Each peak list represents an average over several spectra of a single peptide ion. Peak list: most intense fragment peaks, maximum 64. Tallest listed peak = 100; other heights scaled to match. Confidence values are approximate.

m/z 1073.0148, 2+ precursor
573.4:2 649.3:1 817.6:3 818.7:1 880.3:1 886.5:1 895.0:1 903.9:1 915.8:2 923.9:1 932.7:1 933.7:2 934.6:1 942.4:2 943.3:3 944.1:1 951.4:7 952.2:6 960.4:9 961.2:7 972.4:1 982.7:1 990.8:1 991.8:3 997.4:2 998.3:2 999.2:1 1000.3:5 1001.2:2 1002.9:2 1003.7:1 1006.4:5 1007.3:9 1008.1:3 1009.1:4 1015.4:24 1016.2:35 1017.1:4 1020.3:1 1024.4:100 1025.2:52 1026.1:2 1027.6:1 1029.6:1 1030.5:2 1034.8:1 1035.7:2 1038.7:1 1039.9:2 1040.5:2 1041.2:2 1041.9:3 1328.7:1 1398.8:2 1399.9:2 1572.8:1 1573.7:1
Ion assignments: y7 (817.6), y17²⁺ (1016.2), b16²⁺ (943.3), y17-H2O²⁺ (1007.3), b6-H3PO4 (649.3), precursor-H3PO4²⁺ (1024.4), y7 iso1 (818.7)
Likeliest peptide: NSSKYS[Phospho]PQKLDEDKNAIK (likely); NSS[Phospho]KYSPQKLDEDKNAIK (unlikely); NS[Phospho]SKYSPQKLDEDKNAIK (unlikely)
The site of the modification is ambiguous.

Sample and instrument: Species: Plasmodium falciparum. Fragmentation = CID. Fragment m/z values are accurate only to about 0.5.